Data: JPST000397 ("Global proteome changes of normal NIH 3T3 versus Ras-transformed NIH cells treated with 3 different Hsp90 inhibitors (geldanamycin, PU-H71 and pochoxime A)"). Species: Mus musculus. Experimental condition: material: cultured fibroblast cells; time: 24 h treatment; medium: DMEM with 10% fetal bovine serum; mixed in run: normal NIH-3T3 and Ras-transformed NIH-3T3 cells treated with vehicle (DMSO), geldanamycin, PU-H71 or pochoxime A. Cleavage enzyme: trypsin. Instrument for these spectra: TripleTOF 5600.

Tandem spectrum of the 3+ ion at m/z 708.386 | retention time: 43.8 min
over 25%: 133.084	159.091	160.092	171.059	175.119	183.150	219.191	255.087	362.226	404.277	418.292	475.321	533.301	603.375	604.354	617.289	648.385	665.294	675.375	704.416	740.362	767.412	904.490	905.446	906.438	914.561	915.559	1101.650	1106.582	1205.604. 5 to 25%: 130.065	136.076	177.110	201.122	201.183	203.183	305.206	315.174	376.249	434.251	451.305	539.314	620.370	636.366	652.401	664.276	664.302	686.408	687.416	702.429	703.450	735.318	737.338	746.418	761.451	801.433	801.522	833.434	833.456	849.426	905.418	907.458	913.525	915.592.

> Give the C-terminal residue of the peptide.
That is arginine (R).

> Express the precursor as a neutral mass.
The calculation (m/z − 1.00728) × 3 returns 2122.136 Da.

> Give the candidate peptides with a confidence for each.
[+304.2054]-ETLLDTELASAAAGTSLR (prob. 99%)

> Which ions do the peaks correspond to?
175.119: y1 +R
533.301: y5
675.375: y7 +AA
746.418: y8 +A
833.456: y9 +S
904.490: y10 +A
434.251: b1 +[+304.2054]-E
648.385: b3 +TL
1106.582: b7

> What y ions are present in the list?
y1, y5, y7, y8, y9 and y10.

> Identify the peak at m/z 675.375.
At m/z 675.375: y7, corresponding to the last 7 residues (AAGTSLR), charge 1+.

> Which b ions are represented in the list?
b1, b3 and b7.